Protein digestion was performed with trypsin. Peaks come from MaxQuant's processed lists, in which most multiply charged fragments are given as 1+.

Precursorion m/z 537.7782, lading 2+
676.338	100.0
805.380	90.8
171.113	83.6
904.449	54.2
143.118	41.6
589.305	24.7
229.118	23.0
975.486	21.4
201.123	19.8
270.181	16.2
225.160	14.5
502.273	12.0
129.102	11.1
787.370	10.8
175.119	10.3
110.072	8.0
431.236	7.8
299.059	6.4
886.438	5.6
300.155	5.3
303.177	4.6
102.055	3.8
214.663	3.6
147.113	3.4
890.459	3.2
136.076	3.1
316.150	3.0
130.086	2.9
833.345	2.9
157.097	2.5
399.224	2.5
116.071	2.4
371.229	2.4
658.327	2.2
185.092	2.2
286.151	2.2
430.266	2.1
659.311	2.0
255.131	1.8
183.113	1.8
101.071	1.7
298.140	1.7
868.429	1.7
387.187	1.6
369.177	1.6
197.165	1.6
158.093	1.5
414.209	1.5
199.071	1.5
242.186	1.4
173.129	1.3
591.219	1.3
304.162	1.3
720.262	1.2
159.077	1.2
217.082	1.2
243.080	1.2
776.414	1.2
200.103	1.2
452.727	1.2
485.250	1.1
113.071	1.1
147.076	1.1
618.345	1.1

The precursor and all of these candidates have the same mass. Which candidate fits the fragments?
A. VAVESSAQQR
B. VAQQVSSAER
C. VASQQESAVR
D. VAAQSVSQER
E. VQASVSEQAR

Option: A; peptide: VAVESSAQQR. Ion matches (b and y): 13 for A, 6 for B, 5 for C, 6 for D and 2 for E.

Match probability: 0.99
Matched peaks:
- 676.338: y6
- 805.380: y7
- 171.113: b2
- 904.449: y8
- 143.118: a2
- 589.305: y5
- 229.118: int VE
- 975.486: y9
- 201.123: int VE-CO
- 270.181: b3
- 502.273: y4
- 787.370: y7-H2O
- 175.119: y1
- 431.236: y3
- 886.438: y8-H2O
- 300.155: int AVE
- 303.177: y2
- 102.055: E immonium
- 316.150: int VES
- 399.224: b4
- 371.229: a4
- 658.327: y6-H2O
- 286.151: y2-NH3
- 659.311: y6-NH3
- 101.071: Q immonium
- 298.140: int VES-H2O
- 387.187: int AVES
- 158.093: y1-NH3
- 414.209: y3-NH3
- 199.071: int ES-H2O
- 242.186: a3
- 159.077: int SA
- 217.082: int ES
- 200.103: int AQ
- 452.727: y8(2+)
- 485.250: y4-NH3